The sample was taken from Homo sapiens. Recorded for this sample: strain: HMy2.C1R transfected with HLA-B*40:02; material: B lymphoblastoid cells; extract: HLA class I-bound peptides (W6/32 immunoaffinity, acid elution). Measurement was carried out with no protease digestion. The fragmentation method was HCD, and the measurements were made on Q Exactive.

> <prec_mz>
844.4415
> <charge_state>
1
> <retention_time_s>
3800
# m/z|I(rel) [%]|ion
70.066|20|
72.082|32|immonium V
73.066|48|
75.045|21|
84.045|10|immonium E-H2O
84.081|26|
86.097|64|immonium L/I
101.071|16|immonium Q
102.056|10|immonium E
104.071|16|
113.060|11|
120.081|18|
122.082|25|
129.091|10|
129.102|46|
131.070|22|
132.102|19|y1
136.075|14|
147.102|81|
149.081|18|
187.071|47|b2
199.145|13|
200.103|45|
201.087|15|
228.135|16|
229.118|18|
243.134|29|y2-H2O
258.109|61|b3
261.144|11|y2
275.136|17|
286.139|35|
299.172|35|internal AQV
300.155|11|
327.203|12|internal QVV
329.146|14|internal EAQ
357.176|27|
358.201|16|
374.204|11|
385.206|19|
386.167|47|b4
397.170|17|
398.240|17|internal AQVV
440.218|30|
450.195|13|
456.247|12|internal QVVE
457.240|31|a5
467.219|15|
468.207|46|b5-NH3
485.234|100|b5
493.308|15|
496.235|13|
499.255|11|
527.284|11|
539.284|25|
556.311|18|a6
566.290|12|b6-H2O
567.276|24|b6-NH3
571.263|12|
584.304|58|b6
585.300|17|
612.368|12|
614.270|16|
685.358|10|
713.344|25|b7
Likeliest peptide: GEAQVVEL [near certain, 99%]
Molecular formula: C36H61N9O14
Precursor mass error: +0.5 ppm
Share of listed intensity explained: 47%
Backbone bonds with an ion: 6 of 7
Organism: Homo sapiens
Order not fixed by the main ion series: G1-E2